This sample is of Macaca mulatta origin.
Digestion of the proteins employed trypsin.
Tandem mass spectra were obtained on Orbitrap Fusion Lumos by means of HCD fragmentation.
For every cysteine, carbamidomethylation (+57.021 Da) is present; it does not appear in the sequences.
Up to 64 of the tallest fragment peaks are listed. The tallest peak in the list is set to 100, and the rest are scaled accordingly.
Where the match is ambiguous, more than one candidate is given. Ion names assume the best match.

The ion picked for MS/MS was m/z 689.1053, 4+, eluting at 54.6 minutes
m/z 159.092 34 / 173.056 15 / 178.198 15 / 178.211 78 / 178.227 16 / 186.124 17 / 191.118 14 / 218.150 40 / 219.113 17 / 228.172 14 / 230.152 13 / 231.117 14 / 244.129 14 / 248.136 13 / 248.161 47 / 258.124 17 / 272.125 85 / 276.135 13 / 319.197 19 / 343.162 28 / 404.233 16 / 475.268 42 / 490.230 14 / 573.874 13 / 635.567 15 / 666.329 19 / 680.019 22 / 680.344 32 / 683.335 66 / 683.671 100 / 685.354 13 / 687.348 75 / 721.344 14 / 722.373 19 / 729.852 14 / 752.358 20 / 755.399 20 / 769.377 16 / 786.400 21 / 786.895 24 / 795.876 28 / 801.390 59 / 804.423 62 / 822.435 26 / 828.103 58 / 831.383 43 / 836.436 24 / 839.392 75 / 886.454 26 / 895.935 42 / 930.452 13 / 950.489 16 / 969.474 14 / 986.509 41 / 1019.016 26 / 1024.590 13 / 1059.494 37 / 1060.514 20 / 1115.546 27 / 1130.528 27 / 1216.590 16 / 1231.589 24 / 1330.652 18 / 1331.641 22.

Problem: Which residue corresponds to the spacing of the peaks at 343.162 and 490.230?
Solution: Gap: 147.068 | Match: phenylalanine (F) | Residue mass: 147.068

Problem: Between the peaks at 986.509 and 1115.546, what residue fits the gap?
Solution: The spacing of 129.037 matches glutamate (E), whose residue mass is 129.043.

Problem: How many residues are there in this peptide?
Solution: Peptide length = 25 residues.

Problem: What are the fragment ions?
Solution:
* 159.092 = imm(W)
* 173.056 = b2
* 186.124 = GK internal
* 191.118 = AF-CO internal
* 218.150 = y2
* 219.113 = AF internal
* 228.172 = VK internal
* 244.129 = a3
* 258.124 = AW internal
* 272.125 = b3
* 343.162 = b4
* 404.233 = y3
* 475.268 = y4
* 490.230 = b5
* 687.348 = y6
* 721.344 = y13-NH3^2
* 722.373 = y19^3
* 729.852 = y13^2
* 755.399 = y20^3
* 786.400 = y14^2
* 786.895 = y14^2 iso1
* 801.390 = y7
* 804.423 = y21^3
* 828.103 = y22^3
* 836.436 = b8-H2O
* 886.454 = y16^2
* 950.489 = y17^2
* 969.474 = y9-NH3
* 986.509 = y9
* 1019.016 = y18^2
* 1115.546 = y10
* 1216.590 = y11
* 1330.652 = y12

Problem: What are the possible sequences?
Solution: GDVAFVKHQTVLQNTEGKNPDAWAK (0.99)